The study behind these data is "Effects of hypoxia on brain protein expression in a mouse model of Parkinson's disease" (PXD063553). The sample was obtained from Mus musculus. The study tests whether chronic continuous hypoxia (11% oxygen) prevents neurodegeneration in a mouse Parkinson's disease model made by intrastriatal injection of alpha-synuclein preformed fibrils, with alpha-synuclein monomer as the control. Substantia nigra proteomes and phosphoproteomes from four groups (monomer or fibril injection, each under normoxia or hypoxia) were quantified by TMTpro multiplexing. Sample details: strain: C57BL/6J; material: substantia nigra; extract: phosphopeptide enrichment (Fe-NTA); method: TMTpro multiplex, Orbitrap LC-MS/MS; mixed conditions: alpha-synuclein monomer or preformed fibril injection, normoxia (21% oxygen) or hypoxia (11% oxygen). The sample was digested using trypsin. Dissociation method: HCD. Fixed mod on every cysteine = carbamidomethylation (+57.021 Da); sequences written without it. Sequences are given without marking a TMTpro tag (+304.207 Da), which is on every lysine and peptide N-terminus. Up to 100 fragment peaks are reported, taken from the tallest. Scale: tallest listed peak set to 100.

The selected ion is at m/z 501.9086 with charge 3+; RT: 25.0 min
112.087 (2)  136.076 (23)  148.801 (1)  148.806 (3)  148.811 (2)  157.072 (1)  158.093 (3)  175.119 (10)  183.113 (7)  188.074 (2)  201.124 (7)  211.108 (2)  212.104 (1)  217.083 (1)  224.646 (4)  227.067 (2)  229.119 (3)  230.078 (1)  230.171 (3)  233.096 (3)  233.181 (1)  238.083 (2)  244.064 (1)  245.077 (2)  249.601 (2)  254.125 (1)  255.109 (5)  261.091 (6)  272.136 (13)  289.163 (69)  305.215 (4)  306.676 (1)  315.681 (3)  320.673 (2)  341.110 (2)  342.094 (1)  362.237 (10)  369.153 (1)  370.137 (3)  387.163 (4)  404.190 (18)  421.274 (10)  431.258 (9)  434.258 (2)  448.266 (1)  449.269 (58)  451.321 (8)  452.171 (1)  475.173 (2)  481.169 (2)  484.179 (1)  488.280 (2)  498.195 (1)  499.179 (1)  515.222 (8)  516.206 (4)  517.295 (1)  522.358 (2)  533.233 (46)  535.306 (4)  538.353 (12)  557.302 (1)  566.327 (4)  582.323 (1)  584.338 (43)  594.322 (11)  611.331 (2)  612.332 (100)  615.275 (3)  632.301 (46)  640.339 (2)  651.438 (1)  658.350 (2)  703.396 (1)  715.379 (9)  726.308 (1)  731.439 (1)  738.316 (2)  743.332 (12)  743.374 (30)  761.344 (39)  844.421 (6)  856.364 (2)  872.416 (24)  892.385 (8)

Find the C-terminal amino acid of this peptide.
R, arginine.

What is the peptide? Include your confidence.
GSYMEVEDNR
Match confidence: 99%

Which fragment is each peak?
| m/z | ion |
|---|---|
| 175.119 | y1 |
| 289.163 | y2 |
| 404.190 | y3 |
| 533.233 | y4 |
| 632.301 | y5 |
| 761.344 | y6 |
| 892.385 | y7 |
| 362.237 | b1 |
| 449.269 | b2 |
| 612.332 | b3 |
| 743.374 | b4 |
| 872.416 | b5 |
| 158.093 | y1-NH3 |
| 272.136 | y2-NH3 |
| 387.163 | y3-NH3 |
| 515.222 | y4-H2O |
| 516.206 | y4-NH3 |
| 615.275 | y5-NH3 |
| 743.332 | y6-H2O |
| 431.258 | b2-H2O |
| 594.322 | b3-H2O |
| 421.274 | a2 |
| 584.338 | a3 |
| 715.379 | a4 |
| 844.421 | a5 |
| 201.124 | EV-CO internal |
| 211.108 | EV-H2O internal |
| 217.083 | ED-CO internal |
| 227.067 | ED-H2O internal |
| 229.119 | EV internal |
| 230.078 | DN internal |
| 233.096 | ME-CO internal |
| 245.077 | ED internal |
| 261.091 | ME internal |
| 112.087 | imm(R-NH3) |
| 136.076 | imm(Y) |
| 305.215 | tag ion |

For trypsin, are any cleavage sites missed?
None.

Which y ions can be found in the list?
y1, y2, y3, y4, y5, y6 and y7.